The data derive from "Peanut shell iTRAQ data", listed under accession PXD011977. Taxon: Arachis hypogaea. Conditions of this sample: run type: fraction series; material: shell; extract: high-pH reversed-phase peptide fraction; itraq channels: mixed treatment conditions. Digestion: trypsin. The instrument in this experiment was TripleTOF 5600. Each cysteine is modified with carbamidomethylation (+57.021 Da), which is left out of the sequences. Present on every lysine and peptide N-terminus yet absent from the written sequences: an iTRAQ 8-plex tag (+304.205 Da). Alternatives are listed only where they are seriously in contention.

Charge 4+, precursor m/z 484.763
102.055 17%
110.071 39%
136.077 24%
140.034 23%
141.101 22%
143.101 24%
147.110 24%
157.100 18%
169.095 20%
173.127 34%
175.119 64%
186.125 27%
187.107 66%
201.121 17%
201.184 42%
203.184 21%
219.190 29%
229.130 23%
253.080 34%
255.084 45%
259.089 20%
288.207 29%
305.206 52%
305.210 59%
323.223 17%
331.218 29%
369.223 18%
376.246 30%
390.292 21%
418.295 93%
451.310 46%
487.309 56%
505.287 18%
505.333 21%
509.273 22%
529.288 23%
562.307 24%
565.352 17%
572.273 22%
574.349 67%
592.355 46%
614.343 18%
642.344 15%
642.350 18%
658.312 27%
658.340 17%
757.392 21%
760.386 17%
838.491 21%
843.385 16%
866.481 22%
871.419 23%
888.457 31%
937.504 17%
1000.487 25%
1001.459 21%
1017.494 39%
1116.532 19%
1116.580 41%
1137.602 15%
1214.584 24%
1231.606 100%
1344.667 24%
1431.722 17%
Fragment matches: 102.055 -> Imm-E, 175.119 -> y1, 305.210 -> tag ion, 331.218 -> y2, 390.292 -> a1, 418.295 -> b1, 487.309 -> b2-H2O, 505.333 -> b2, 529.288 -> y4-NH3, 574.349 -> b3-H2O, 592.355 -> b3, 658.340 -> y5-NH3, 757.392 -> y6-NH3, 871.419 -> y7-NH3, 888.457 -> y7, 1000.487 -> y8-NH3, 1017.494 -> y8, 1116.580 -> y9
Putative peptide: LSSINVENVETNRR with an M+1 precursor (prob. 80%) or LSSIN[+0.9840]VENVETNRR (prob. 10%)
The 1 Da shift has two readings: isotope or deamidation.
From protein: Fructose-bisphosphate aldolase (Ahy_A07g032979, T2B9M0) | Residues: 40-53 | Precursor neutral mass: 1935.023 Da (M+1 peak)